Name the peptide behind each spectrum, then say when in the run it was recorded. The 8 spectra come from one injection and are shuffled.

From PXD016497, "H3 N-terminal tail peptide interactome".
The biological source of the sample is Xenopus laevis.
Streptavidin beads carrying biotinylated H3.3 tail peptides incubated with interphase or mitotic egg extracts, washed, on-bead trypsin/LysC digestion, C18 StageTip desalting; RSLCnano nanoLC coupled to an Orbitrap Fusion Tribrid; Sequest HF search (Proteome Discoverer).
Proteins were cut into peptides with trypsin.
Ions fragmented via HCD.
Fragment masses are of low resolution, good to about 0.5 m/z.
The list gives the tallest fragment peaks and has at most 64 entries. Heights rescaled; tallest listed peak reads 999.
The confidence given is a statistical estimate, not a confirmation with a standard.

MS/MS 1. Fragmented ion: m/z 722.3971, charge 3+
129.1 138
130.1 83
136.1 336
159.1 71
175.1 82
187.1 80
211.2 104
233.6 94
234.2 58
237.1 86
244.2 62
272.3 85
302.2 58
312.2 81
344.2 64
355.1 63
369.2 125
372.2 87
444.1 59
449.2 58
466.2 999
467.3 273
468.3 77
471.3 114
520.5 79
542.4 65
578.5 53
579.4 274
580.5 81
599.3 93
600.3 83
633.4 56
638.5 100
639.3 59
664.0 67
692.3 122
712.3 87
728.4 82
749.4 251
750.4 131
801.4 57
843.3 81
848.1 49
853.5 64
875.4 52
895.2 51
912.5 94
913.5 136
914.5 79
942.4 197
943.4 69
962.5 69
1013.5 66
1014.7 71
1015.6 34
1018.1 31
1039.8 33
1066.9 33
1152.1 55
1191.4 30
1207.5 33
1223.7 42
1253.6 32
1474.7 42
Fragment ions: b(2)+ = 129.1 | imm Y = 136.1 | imm W = 159.1 | y(1)+ = 175.1 | y(4)++ = 233.6 | y(2)+ = 272.3 | a(5)+ = 344.2 | y(3)+ = 369.2 | b(5)+ = 372.2 | y(4)-NH3+ = 449.2 | y(4)+ = 466.2 | y(4)+ M+1 = 467.3 | b(6)+ = 471.3 | b(11)++ = 520.5 | b(7)+ = 542.4 | y(5)+ = 579.4 | y(5)+ M+1 = 580.5 | y(6)+ = 692.3 | b(8)+ = 728.4 | y(7)+ = 749.4 | y(7)+ M+1 = 750.4 | b(9)+ = 843.3 | y(15)++ = 848.1 | y(8)+ = 912.5 | b(10)+ = 942.4 | b(10)+ M+1 = 943.4 | y(9)+ = 1013.5 | y(11)+ = 1223.7 | b(13)+ = 1253.6
Call: AGSGVVAWDVPITYGILPPPR
Conf.: 99%
Also possible: none in contention
Eluted at 103.8 min

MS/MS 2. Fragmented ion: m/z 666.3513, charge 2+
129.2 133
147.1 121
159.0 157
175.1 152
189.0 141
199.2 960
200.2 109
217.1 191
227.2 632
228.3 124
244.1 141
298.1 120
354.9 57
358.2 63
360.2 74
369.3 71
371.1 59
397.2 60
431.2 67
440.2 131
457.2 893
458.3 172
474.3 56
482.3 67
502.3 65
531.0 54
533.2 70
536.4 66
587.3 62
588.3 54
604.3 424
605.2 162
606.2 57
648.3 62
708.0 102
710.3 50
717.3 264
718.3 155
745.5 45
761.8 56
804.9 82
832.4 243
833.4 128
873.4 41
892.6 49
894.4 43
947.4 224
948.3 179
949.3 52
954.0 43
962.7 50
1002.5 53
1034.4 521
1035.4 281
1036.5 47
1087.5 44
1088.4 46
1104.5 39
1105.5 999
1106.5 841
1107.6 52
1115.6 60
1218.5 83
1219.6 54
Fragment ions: y(1)+ = 175.1 | a(2)+ = 199.2 | b(2)+ = 227.2 | b(3)+ = 298.1 | y(3)+ = 360.2 | y(4)-NH3+ = 440.2 | y(4)+ = 457.2 | y(4)+ M+1 = 458.3 | y(8)++ = 474.3 | b(5)-H2O+ = 482.3 | y(5)+ = 604.3 | y(5)+ M+1 = 605.2 | b(7)-H2O+ = 710.3 | y(6)+ = 717.3 | y(6)+ M+1 = 718.3 | y(7)+ = 832.4 | y(7)+ M+1 = 833.4 | y(8)+ = 947.4 | y(9)+ = 1034.4 | y(9)+ M+1 = 1035.4 | y(10)-H2O+ = 1087.5 | y(10)-NH3+ = 1088.4 | y(10)+ = 1105.5 | y(10)+ M+1 = 1106.5 | y(11)+ = 1218.5 | y(11)+ M+1 = 1219.6
Call: LLASDDLFPQGR
Conf.: 99%
Also possible: none in contention
Eluted at 60.8 min

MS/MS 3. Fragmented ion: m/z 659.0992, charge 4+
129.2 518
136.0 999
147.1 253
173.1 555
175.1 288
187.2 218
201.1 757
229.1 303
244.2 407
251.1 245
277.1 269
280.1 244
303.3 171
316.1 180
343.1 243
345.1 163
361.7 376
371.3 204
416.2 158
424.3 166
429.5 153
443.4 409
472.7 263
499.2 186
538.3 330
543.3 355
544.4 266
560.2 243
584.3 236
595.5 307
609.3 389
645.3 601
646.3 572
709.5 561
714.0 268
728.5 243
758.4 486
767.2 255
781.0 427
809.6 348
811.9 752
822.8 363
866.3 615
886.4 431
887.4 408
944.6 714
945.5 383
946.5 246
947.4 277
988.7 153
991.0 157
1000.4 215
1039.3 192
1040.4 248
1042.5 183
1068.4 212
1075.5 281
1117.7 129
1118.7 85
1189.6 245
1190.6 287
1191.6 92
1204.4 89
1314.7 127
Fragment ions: y(1)-H2O+ = 129.2 | imm Y = 136.0 | y(1)+ = 147.1 | y(2)+ = 303.3 | b(3)+ = 343.1 | y(3)+ = 416.2 | y(8)++ = 472.7 | y(9)++ = 538.3 | b(5)-NH3+ = 560.2 | y(10)++ = 595.5 | b(10)++ = 609.3 | y(5)+ = 645.3 | y(12)++ = 709.5 | b(12)-H2O++ = 714.0 | y(6)+ = 758.4 | y(14)++ = 809.6 | y(15)++ = 866.3 | b(7)-NH3+ = 886.4 | y(8)+ = 944.6 | y(8)+ M+1 = 945.5 | y(16)++ = 947.4 | y(9)+ = 1075.5 | y(10)+ = 1189.6
Call: QTIPHYYLSIDINMGEITQLRK
Conf.: 99%
Also possible: none in contention
Eluted at 77.1 min

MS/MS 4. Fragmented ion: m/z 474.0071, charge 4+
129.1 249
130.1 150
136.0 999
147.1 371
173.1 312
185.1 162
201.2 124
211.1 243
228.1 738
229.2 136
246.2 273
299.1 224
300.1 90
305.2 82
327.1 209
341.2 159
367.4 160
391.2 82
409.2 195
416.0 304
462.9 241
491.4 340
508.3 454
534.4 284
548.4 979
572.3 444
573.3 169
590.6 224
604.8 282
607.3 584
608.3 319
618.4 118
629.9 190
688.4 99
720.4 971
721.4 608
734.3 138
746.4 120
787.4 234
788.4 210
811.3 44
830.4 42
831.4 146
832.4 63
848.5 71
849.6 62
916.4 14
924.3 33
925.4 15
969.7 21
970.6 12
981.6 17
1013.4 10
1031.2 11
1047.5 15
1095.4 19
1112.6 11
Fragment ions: y(1)-H2O+ = 129.1 | imm Y = 136.0 | y(1)+ = 147.1 | b(4)++ or y(2)-H2O+ = 228.1 | y(2)+ = 246.2 | y(3)-H2O+ = 391.2 | y(3)+ = 409.2 | b(8)++ = 462.9 | b(9)++ = 491.4 | b(10)++ = 548.4 | y(4)+ = 572.3 | y(4)+ M+1 = 573.3 | b(11)++ = 604.8 | b(6)+ = 688.4 | y(12)++ = 720.4 | b(13)-NH3++ or b(13)-H2O++ = 734.3 | b(7)+ = 787.4 | b(8)+ = 924.3 | b(8)+ M+1 = 925.4 | y(8)+ = 969.7 | y(8)+ M+1 = 970.6
Call: ERPAYAVHGNILYYVK
Conf.: 99%
Also possible: none in contention
Eluted at 40.4 min

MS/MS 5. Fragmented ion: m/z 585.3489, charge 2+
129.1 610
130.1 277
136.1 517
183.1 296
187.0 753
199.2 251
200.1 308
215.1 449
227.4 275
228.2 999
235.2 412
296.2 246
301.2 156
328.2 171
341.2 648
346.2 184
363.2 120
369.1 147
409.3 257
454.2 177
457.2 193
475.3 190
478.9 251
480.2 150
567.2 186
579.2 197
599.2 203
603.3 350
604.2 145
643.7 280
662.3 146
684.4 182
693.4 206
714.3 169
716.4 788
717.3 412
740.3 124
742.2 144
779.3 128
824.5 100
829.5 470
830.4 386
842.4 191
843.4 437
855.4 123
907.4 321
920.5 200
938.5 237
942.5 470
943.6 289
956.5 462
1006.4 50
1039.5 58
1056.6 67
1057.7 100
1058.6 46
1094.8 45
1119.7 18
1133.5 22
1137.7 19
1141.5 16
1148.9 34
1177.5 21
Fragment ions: y(1)-H2O+ = 129.1 | a(2)+ = 200.1 | b(2)+ = 228.2 | y(3)-H2O+ = 328.2 | b(3)+ = 341.2 | y(3)+ = 346.2 | b(4)+ = 454.2 | y(4)-H2O+ = 457.2 | y(4)+ = 475.3 | y(5)+ = 603.3 | y(5)+ M+1 = 604.2 | y(6)+ = 716.4 | y(6)+ M+1 = 717.3 | b(7)+ = 824.5 | y(7)+ = 829.5 | y(8)+ = 942.5 | y(8)+ M+1 = 943.6 | b(9)-NH3+ = 1006.4 | y(9)-NH3+ = 1039.5 | y(9)+ = 1056.6
Call: LNLLIQEQAK
Conf.: 99%
Also possible: none in contention
Eluted at 45.5 min

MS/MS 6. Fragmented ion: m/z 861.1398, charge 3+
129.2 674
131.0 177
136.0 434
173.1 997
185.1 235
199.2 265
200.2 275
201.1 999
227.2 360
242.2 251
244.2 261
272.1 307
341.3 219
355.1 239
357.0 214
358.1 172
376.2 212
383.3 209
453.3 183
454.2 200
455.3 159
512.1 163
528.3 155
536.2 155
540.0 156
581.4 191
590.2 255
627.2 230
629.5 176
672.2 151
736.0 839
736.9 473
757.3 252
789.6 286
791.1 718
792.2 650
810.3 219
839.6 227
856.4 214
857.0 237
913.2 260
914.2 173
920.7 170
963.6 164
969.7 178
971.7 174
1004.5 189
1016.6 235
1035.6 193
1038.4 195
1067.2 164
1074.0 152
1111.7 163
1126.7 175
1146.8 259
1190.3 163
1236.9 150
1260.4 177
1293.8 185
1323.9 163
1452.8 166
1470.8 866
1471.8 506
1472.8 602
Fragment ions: y(1)-H2O+ = 129.2 | a(2)+ = 173.1 | b(2)+ = 201.1 | a(3)+ = 244.2 | b(3)+ = 272.1 | y(3)+ = 376.2 | b(4)-H2O+ = 383.3 | b(5)-H2O+ = 512.1 | y(5)+ = 590.2 | b(6)-NH3+ = 627.2 | y(13)++ = 736.0 | b(7)+ = 757.3 | y(7)+ = 789.6 | y(14)-H2O++ = 791.1 | y(15)++ = 856.4 | y(16)++ = 913.2 | y(17)++ = 969.7 | y(9)+ = 1016.6 | b(10)+ = 1111.7 | y(20)-H2O++ = 1146.8 | y(13)+ = 1470.8 | y(13)+ M+1 = 1471.8
Call: SLAEENLLLQPDLENLKATLTQK
Conf.: 99%
Also possible: none in contention
Eluted at 90.0 min

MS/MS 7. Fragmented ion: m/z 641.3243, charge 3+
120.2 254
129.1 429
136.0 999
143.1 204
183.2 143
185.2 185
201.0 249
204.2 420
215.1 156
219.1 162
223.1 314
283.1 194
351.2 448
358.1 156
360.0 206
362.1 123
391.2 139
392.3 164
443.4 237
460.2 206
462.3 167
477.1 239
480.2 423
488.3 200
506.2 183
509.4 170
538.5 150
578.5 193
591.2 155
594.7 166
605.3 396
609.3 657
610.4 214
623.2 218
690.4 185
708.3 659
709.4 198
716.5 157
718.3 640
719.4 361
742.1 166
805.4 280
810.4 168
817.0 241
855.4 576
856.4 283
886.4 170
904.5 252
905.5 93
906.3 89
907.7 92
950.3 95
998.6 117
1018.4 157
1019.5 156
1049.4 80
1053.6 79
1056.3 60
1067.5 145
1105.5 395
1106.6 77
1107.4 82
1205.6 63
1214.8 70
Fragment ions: imm F = 120.2 | y(1)-H2O+ = 129.1 | imm Y = 136.0 | y(2)+ = 204.2 | y(3)+ = 351.2 | b(3)+ = 391.2 | y(4)-H2O+ = 462.3 | y(4)+ = 480.2 | b(4)+ = 506.2 | y(5)-H2O+ = 591.2 | b(5)+ = 605.3 | y(5)+ = 609.3 | y(5)+ M+1 = 610.4 | a(6)+ or y(6)-H2O+ = 690.4 | y(6)+ = 708.3 | y(6)+ M+1 = 709.4 | b(6)+ = 718.3 | b(6)+ M+1 = 719.4 | y(7)+ = 855.4 | y(7)+ M+1 = 856.4 | b(8)+ = 904.5 | b(8)+ M+1 = 905.5 | y(8)+ = 1018.4 | b(9)+ = 1067.5 | y(9)+ = 1105.5 | y(9)+ M+1 = 1106.6 | b(10)+ = 1214.8
Call: KFDDVLVSYFVEEFGK
Conf.: 99%
Also possible: none in contention
Eluted at 106.0 min

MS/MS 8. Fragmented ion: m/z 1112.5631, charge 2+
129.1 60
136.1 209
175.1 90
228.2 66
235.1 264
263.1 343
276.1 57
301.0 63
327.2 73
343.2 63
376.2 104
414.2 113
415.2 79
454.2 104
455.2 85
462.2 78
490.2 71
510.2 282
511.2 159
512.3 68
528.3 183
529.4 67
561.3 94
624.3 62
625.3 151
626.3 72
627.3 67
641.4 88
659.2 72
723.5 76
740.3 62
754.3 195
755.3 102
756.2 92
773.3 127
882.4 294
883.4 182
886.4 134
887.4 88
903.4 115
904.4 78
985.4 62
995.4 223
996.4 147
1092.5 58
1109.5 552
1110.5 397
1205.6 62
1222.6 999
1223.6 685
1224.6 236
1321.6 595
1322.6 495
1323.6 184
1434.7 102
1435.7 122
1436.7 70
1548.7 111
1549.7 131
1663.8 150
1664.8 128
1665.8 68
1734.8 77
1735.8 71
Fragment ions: imm Y = 136.1 | y(1)+ = 175.1 | a(2)+ = 235.1 | b(2)+ = 263.1 | y(2)+ = 276.1 | b(3)+ = 376.2 | a(4)+ = 462.2 | b(4)+ = 490.2 | y(4)+ = 510.2 | b(5)+ = 561.3 | y(5)+ = 625.3 | y(5)+ M+1 = 626.3 | b(6)-NH3+ = 659.2 | y(6)+ = 754.3 | y(6)+ M+1 = 755.3 | b(7)-NH3+ = 773.3 | y(7)+ = 882.4 | y(7)+ M+1 = 883.4 | b(8)-NH3+ = 886.4 | b(8)-NH3+ M+1 = 887.4 | b(8)+ = 903.4 | b(8)+ M+1 = 904.4 | b(9)-NH3+ = 985.4 | y(8)+ = 995.4 | y(8)+ M+1 = 996.4 | y(9)-NH3+ = 1092.5 | y(9)+ = 1109.5 | y(9)+ M+1 = 1110.5 | y(10)-NH3+ = 1205.6 | y(10)+ = 1222.6 | y(10)+ M+1 = 1223.6 | y(11)+ = 1321.6 | y(11)+ M+1 = 1322.6 | y(12)+ = 1434.7 | y(13)+ = 1548.7 | y(13)+ M+1 = 1549.7 | y(14)+ = 1663.8 | y(14)+ M+1 = 1664.8 | y(15)+ = 1734.8 | y(15)+ M+1 = 1735.8
Call: VYLNADNLVLNLQEDSFTR
Conf.: 99%
Also possible: none in contention
Eluted at 95.7 min